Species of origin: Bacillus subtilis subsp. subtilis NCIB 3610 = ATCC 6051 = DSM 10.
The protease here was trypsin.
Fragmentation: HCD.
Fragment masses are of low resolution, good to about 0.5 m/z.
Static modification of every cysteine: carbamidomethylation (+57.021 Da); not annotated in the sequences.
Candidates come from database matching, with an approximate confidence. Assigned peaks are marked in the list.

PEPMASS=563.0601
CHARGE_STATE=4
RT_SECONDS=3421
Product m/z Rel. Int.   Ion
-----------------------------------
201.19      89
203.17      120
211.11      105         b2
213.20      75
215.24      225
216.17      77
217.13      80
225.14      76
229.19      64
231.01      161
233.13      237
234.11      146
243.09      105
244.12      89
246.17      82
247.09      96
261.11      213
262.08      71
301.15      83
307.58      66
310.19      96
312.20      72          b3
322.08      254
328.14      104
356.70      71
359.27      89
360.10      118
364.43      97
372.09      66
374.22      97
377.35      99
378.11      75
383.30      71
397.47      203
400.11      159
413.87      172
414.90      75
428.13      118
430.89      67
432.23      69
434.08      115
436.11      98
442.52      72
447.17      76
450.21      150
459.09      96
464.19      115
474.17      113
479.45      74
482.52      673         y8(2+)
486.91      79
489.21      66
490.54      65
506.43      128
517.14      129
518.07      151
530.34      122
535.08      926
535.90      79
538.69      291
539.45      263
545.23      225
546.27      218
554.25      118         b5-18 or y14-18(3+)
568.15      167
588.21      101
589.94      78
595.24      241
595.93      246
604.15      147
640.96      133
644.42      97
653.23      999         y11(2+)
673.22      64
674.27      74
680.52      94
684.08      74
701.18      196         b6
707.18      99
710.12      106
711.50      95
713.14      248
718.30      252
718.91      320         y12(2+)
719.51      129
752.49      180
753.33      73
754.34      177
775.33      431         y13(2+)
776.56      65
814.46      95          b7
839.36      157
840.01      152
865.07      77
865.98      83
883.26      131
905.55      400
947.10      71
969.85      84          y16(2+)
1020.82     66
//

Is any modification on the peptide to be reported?
No, none to report.

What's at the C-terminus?
Arginine, symbol R.

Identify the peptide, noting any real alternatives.
#1 LPTEMELMDILHVSRPVLR (0.99)

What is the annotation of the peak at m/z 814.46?
Peak at m/z 814.46, assigned b7: the first 7 residues (LPTEMEL), charge 1+.

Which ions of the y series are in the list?
y8, y11, y12, y13 and y16.